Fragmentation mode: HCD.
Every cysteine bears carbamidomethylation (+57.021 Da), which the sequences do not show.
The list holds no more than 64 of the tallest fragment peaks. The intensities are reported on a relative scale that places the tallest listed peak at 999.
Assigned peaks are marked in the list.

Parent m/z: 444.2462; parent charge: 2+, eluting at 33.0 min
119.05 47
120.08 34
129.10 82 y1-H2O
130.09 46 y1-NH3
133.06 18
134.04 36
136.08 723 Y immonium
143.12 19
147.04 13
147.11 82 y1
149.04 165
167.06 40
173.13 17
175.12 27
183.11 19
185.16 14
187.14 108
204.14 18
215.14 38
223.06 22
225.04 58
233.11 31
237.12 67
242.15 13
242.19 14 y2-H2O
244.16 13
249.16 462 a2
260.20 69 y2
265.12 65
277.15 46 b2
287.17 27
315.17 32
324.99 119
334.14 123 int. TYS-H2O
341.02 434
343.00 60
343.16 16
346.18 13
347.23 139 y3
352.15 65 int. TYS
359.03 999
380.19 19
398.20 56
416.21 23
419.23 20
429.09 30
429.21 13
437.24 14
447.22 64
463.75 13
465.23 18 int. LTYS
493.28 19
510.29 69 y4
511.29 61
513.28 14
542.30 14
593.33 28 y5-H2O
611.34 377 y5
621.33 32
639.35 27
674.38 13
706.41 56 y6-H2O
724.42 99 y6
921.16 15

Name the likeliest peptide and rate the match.
YLTYSLK - firm, 99%

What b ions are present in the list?
b2.